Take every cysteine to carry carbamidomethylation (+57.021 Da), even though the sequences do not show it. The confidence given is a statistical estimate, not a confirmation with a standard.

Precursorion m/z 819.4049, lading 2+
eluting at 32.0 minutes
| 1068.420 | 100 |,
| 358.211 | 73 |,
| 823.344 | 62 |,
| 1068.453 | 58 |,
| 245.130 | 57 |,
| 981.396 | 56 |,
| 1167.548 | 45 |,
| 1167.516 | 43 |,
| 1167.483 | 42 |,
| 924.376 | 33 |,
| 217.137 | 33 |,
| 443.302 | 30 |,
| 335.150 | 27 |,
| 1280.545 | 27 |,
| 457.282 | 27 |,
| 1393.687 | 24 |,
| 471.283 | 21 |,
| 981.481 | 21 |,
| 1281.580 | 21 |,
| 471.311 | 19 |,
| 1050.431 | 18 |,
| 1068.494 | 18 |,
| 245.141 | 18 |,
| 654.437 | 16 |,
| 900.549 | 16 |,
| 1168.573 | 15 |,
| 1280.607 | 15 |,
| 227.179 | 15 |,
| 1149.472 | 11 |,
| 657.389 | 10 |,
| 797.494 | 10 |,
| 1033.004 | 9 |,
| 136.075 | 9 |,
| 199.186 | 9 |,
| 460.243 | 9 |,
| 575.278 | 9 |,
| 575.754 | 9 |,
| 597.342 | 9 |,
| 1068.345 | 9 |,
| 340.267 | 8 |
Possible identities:
#1 MILIVSGTPFEDCR [99%]
Modified residues: only the fixed ones
Error: -0.0 ppm
Explained intensity: 56%
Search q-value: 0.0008
Observed mass: 1636.795 Da
Order taken from the database: M1-I2, P9-D12, C13-R14
Ion assignments:
217.137 → a2
227.179 → IL internal
245.130 → b2
335.150 → y2
358.211 → b3
443.302 → a4
471.311 → b4
575.754 → y10-NH3²⁺
657.389 → b6
823.344 → y6
924.376 → y7
981.396 → y8
1050.431 → y9-H2O
1068.453 → y9
1149.472 → y10-H2O
1167.516 → y10
1280.607 → y11
1393.687 → y12

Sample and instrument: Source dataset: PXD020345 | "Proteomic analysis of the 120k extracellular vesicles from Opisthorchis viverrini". The sample was sourced from Opisthorchis viverrini. The study characterises the proteome of purified 120k extracellular vesicles secreted by adult Opisthorchis viverrini liver flukes. The vesicles were split by sequential extraction into surface peptides released by trypsin shaving, intravesicular cargo proteins and membrane proteins. Cargo and membrane proteins were each run on a gel and cut into five slices. Experimental condition: material: 120k extracellular vesicles from adult worm excretory/secretory products; medium: RPMI 1640 with 1% glucose; extract: intravesicular cargo proteins (sonication release); fraction: gel slice 5. Cleaved with trypsin. The spectra were recorded on TripleTOF 6600.